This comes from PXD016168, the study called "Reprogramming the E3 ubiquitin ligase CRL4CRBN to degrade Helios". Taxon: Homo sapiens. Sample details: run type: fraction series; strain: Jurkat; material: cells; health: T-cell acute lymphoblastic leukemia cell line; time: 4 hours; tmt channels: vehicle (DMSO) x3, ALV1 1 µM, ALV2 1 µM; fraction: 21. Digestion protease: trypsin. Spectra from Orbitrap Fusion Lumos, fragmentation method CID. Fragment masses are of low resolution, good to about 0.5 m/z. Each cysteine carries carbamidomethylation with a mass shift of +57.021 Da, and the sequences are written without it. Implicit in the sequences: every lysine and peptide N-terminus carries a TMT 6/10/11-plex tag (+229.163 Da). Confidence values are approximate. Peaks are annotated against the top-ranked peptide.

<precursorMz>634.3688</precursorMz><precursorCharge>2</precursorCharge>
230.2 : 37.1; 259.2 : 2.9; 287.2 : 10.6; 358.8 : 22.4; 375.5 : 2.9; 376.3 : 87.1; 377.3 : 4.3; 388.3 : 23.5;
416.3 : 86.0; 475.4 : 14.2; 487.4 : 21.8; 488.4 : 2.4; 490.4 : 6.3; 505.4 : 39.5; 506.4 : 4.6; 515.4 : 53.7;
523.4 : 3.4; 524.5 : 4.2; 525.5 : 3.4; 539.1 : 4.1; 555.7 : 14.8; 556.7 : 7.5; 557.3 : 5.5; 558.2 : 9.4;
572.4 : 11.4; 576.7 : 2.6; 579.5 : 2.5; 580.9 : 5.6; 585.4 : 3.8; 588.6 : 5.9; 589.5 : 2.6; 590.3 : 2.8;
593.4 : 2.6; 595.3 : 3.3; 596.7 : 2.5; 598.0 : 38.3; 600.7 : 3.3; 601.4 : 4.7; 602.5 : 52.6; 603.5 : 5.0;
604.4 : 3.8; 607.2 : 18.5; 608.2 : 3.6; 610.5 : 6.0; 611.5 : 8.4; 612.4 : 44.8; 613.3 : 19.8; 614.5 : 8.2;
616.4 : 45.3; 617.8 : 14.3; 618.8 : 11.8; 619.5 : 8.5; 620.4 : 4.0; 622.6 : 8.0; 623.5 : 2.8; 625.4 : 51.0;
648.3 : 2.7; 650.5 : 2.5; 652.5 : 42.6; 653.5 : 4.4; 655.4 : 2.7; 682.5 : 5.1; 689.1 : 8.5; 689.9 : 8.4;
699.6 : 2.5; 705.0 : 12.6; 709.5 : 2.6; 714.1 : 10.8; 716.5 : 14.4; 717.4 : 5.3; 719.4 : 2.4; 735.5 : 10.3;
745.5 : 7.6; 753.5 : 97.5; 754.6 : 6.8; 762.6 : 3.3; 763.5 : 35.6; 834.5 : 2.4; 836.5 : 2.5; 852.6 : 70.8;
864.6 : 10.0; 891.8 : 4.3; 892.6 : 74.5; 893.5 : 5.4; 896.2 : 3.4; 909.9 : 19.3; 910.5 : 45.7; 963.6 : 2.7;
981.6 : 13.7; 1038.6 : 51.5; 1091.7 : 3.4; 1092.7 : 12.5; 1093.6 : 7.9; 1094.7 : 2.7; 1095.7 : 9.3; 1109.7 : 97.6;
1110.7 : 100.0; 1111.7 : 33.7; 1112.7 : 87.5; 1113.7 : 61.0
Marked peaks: y(1) +K at 376.3, y(2) +E at 505.4, y(3) +F at 652.5, y(4) +T at 753.5, y(5) +V at 852.6, y(6) +E at 981.6, b(1) +G at 287.2, b(2) +E at 416.3, b(3) +V at 515.4, b(4) +T at 616.4, b(5) +F at 763.5, b(6) +E at 892.6, y(5)-18 at 834.5, y(6)-18 at 963.6, b(5)-18 at 745.5, a(1) at 259.2, a(2) at 388.3, a(6) at 864.6, a(3) or y(2)-18 at 487.4, y(4)-18 or a(5) at 735.5, prec-18^2 at 625.4, y(2) 13C at 506.4, y(3) 13C at 653.5, y(4) 13C at 754.6, b(6) 13C at 893.5
Best match: GEVTFEK (very high, 99%)
Formula: C52[13C]8H96N10[15N]2O17
Precursor error: +0.4 ppm
Matched intensity: 43%
Bond coverage: 6 of 6
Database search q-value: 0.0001
Protein: Beta-adrenergic receptor kinase 1 (GRK2, P25098)
Species: Homo sapiens
Observed mass: 1266.723 Da